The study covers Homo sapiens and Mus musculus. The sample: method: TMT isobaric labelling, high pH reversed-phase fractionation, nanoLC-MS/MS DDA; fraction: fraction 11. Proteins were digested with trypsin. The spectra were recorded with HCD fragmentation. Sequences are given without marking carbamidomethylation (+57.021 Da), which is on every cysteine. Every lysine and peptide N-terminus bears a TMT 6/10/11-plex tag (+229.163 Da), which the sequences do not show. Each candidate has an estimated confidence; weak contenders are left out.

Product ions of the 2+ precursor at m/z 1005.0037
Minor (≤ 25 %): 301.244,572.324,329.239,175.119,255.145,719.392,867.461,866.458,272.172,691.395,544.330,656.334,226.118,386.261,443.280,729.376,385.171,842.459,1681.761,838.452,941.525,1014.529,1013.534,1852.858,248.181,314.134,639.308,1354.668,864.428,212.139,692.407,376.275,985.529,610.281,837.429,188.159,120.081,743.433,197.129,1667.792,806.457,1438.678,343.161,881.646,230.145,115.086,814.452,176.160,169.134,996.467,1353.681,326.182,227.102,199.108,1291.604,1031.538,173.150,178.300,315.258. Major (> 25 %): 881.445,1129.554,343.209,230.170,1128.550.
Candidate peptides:
1. VGGEFFFDPQPTDAPR: secure
Mods: only the fixed ones
Calculated mass: 2007.9893 Da
Protein: Oxidoreductase NAD-binding domain-containing protein 1 (Oxnad1, Q8VE38)
Precursor neutral mass: 2007.993 Da
Peak labels:
| m/z | ion |
|---|---|
| 175.119 | y(1) |
| 272.172 | y(2) |
| 343.209 | y(3) |
| 656.334 | y(6) |
| 881.445 | y(8) |
| 996.467 | y(9) |
| 329.239 | b(1) |
| 386.261 | b(2) |
| 443.280 | b(3) |
| 572.324 | b(4) |
| 719.392 | b(5) |
| 866.458 | b(6) |
| 1013.534 | b(7) |
| 1128.550 | b(8) |
| 1353.681 | b(10) |
| 255.145 | y(2)-NH3 |
| 326.182 | y(3)-NH3 |
| 639.308 | y(6)-NH3 |
| 864.428 | y(8)-NH3 |
| 301.244 | a(1) |
| 544.330 | a(4) |
| 691.395 | a(5) |
| 985.529 | a(7) |
| 199.108 | internal PT |
| 226.118 | internal PQ |
| 314.134 | internal PTD |
| 385.171 | internal PTDA |
| 610.281 | internal PQPTDA |
| 120.081 | immonium F |
| 230.170 | intact tag |
| 867.461 | b(6) isotope |
| 1014.529 | b(7) isotope |